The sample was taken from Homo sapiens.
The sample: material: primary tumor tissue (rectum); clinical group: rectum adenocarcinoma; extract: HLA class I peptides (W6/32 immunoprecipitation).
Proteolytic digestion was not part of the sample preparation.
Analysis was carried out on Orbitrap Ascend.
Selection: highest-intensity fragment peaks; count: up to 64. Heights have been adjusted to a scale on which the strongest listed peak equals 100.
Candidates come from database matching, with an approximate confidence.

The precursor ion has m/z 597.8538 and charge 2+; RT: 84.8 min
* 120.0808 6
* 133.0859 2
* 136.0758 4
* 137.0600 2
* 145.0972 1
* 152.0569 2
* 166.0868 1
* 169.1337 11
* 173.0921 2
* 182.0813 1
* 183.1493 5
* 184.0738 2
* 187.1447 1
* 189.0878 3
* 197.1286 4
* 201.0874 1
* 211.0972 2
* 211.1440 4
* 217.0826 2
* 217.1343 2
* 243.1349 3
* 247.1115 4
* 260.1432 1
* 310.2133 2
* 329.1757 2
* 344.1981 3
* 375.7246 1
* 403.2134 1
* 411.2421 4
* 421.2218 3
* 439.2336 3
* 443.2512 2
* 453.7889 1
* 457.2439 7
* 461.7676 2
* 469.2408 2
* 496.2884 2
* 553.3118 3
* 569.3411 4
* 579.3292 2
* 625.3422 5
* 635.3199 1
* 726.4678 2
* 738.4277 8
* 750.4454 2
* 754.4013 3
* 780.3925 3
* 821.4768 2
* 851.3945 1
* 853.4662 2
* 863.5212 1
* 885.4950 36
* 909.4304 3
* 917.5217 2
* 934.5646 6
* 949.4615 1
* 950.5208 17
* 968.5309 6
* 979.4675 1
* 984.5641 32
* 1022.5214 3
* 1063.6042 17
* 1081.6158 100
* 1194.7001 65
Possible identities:
- IPVFLRHAEL: secure
PTMs: none | Calculated monoisotopic mass: 1193.6921 Da | Error: +0.8 ppm | Matched intensity: 75% | From protein: Ataxin-10 (ATXN10, Q9UBB4) | Location: 265-274 | Species: Homo sapiens | Neutral mass: 1193.693 Da | Residues whose order the peaks leave open: none
Assigned peaks: y9 = 1081.6158 | precursor = 1194.7001 | y7 = 885.4950 | y8 = 984.5641 | b9 = 1063.6042 | int(PV-CO) = 169.1337 | y6 = 738.4277 | imm. F = 120.0808 | b8 = 934.5646 | a2 = 183.1493 | y5 = 625.3422 | b2 = 211.1440 | int(PV) = 197.1286 | int(PVF) = 344.1981 | y2-H2O = 243.1349 | b3 = 310.2133 | b6 = 726.4678 | int(PVFLRH) = 750.4454 | int(AE-CO) = 173.0921 | y4 = 469.2408 | y7(2+) = 443.2512 | b7 = 863.5212 | int(AE) = 201.0874